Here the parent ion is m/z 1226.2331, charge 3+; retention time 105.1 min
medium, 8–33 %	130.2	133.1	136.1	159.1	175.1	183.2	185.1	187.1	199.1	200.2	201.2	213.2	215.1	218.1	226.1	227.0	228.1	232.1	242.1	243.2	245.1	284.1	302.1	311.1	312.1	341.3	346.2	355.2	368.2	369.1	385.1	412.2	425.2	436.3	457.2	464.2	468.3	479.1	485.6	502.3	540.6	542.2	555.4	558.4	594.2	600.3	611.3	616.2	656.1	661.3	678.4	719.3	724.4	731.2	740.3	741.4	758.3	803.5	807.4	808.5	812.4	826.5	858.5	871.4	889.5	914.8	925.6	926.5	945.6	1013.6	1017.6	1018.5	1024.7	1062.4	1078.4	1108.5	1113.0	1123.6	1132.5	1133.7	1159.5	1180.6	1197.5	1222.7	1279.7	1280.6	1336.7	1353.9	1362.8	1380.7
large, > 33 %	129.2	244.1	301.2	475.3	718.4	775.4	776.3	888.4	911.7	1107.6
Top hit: DQGYM[Oxidation]FITGPDVIKDVTGEDVTFDELGGADEQAK
Estimated probability: 99%
Elemental formula: C159H242N38O60S
Calculated monoisotopic mass: 3675.6774 Da
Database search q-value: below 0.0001
Labelled peaks:
- 218.1: y2
- 346.2: y3
- 475.3: y4
- 661.3: y6
- 718.4: y7
- 775.4: y8
- 888.4: y9
- 1017.6: y10
- 1132.5: y11
- 1279.7: y12
- 1380.7: y13
- 1113.0: y21 2+
- 244.1: b2
- 301.2: b3
- 464.2: b4
- 611.3: b5
- 758.3: b6
- 871.4: b7
- 129.2: y1-H2O
- 200.2: y2-H2O
- 226.1: b2-H2O
- 284.1: b3-NH3
- 594.2: b5-NH3
- 436.3: a4 or b7 2+
- 136.1: immonium Y
- 719.3: y7 iso1
- 776.3: y8 iso1
- 889.5: y9 iso1
- 1133.7: y11 iso1
- 1280.6: y12 iso1

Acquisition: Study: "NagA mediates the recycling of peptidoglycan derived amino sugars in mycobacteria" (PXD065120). Taxonomy: Mycolicibacterium smegmatis. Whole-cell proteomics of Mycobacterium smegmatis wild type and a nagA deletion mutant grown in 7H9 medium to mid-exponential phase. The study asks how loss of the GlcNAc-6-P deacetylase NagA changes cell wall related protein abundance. Conditions of this sample: material: whole cells; medium: Middlebrook 7H9; time: mid-exponential phase (OD600 0.8); genotype: nagA deletion mutant. Protein cleavage by trypsin. The measurements were made on Orbitrap Fusion. Fragment masses are of low resolution, good to about 0.5 m/z.